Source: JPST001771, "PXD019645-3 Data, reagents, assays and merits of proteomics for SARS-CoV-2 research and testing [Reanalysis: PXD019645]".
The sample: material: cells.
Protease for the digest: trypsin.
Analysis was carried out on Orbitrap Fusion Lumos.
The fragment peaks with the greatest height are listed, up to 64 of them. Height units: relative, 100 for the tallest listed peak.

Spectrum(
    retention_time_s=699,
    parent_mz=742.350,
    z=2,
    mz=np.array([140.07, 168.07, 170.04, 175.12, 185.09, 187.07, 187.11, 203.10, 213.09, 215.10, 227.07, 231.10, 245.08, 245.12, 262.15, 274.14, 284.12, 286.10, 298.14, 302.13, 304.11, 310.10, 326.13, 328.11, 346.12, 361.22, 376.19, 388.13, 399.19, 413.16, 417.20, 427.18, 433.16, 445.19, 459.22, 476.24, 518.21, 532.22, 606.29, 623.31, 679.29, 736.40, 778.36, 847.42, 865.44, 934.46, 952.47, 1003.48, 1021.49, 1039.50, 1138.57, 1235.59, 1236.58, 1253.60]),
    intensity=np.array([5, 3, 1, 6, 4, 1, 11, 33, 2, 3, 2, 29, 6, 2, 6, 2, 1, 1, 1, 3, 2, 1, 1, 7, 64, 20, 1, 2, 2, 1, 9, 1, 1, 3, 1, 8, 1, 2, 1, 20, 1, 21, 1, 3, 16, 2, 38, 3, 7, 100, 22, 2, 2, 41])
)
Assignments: {"1039.50": "y9", "346.12": "b3", "1253.60": "y11", "952.47": "y8", "203.10": "a2", "231.10": "b2", "1138.57": "y10", "736.40": "y6", "361.22": "y3", "623.31": "y5", "865.44": "y7", "187.11": "internal-VS", "417.20": "a4", "476.24": "y4", "328.11": "b3-H2O", "1021.49": "y9-H2O", "262.15": "y2", "245.08": "internal-ED", "175.12": "y1", "302.13": "internal-DVS", "445.19": "b4", "215.10": "internal-DV", "847.42": "y7-H2O", "304.11": "internal-SSE", "934.46": "y8-H2O", "274.14": "internal-VSS", "213.09": "b2-H2O", "1236.58": "y11-NH3", "1235.59": "y11-H2O", "245.12": "y2-NH3", "227.07": "internal-ED-H2O", "532.22": "b5", "459.22": "y4-NH3", "286.10": "internal-SSE-H2O", "427.18": "b4-H2O", "376.19": "internal-IFD", "606.29": "y5-NH3", "284.12": "internal-DVS-H2O"}
Top candidate: TEDVSSEIFDVSR (near certain)
Calculated monoisotopic mass: 1482.6838 Da
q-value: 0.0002
Order not shown by the fragments: T1-E2